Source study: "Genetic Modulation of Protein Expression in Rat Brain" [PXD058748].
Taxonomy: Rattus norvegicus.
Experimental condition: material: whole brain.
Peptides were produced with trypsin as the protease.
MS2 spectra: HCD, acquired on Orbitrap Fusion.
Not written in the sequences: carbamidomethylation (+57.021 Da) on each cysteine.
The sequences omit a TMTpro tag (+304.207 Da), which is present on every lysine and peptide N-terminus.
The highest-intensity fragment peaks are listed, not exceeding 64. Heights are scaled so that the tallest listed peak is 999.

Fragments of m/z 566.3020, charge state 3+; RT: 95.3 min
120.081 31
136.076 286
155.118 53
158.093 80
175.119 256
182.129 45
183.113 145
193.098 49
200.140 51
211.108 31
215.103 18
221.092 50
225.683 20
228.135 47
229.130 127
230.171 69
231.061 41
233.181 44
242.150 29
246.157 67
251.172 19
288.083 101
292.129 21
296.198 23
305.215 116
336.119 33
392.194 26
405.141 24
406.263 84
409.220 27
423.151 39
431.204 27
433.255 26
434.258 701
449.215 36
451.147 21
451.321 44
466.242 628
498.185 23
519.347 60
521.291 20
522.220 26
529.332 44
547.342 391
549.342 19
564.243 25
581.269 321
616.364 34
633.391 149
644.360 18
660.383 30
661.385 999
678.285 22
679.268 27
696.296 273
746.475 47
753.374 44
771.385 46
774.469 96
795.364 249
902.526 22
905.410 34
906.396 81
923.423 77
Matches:
1) ELNIQVDDGYAR | confident
Formula: C67[13C]7H118N18[15N]2O25
Mass error: +5.2 ppm
Matched intensity: 87%
Backbone bonds with an ion: 11 of 11
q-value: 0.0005
Protein: 1-phosphatidylinositol 4,5-bisphosphate phosphodiesterase delta-1 (Plcd1, P10688)
Precursor neutral mass: 1695.884 Da
Order taken from the database: none
What each peak is: 136.076 is imm Y; 158.093 is y1-NH3; 175.119 is y1; 193.098 is internal GY-CO; 200.140 is internal LN-CO; 215.103 is internal VD; 221.092 is internal GY; 228.135 is internal LN; 229.130 is y2-NH3; 231.061 is internal DD; 242.150 is internal IQ; 246.157 is y2; 288.083 is internal DDG; 292.129 is internal GYA; 305.215 is whole tag; 336.119 is internal DGY; 392.194 is y3-NH3; 406.263 is a1; 409.220 is y3; 434.258 is b1; 449.215 is y4-NH3; 451.147 is internal DDGY; 466.242 is y4; 519.347 is a2; 529.332 is b2-H2O; 547.342 is b2; 564.243 is y5-NH3; 581.269 is y5; 633.391 is a3; 644.360 is b3-NH3; 661.385 is b3; 678.285 is y6-H2O; 679.268 is y6-NH3; 696.296 is y6; 746.475 is a4; 774.469 is b4; 795.364 is y7; 902.526 is b5; 905.410 is y8-H2O; 906.396 is y8-NH3; 923.423 is y8